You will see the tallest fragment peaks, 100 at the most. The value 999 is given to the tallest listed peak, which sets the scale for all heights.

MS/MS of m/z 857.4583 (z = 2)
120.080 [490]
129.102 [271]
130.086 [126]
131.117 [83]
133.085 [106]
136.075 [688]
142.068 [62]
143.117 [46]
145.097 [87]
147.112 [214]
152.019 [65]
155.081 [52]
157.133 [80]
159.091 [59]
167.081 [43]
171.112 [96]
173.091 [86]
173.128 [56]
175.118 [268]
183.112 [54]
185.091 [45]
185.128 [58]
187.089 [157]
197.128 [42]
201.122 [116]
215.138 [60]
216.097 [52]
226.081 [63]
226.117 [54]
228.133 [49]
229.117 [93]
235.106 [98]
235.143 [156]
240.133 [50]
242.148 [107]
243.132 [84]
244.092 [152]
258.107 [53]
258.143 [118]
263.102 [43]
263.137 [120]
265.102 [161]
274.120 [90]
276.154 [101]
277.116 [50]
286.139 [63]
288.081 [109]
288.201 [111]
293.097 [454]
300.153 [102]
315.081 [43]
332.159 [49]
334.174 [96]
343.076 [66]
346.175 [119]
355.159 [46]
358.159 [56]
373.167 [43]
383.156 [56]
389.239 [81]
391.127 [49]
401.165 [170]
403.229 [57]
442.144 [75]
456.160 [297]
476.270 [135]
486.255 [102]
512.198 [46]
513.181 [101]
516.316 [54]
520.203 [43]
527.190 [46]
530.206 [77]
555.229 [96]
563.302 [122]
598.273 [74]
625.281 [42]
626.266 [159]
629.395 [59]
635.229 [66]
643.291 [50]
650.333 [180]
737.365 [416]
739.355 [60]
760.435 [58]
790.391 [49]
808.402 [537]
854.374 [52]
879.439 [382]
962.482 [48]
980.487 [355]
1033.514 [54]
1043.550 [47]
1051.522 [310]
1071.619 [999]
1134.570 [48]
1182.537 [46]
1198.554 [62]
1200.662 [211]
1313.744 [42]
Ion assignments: y9+ (1071.619), y1+ (175.118), y10+ (1200.662), b4+ (401.165), a3+ (258.143), b2+ (171.112), b3+ (286.139), y5+ (629.395), y6+ (760.435), y3+ (403.229), b4-H2O+ (383.156), y4+ (516.316), b6+ (643.291), a2+ (143.117), a4+ (373.167), b6-H2O+ (625.281), y11+ (1313.744)
Candidates, best first:
1. LGDDLEPTLMLLLDR: confident
Molecular formula: C75H128N18O25S | Monoisotopic mass: 1712.9019 Da | Mass error: +0.1 ppm | Bonds covered: 10 of 14 | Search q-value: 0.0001 | From protein: Cullin-associated NEDD8-dissociated protein 2 (Cand2, Q6ZQ73) | Residues: 605-619 | Protein's organism: Mus musculus

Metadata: The biological source of the sample is Mus musculus. Recorded for this sample: strain: C57BL/6J; material: quadriceps muscle; extract: multiplexed kinase inhibitor bead enrichment. Proteolysis was carried out with trypsin. The measurements used Q Exactive HF as the mass spectrometer and HCD for fragmentation.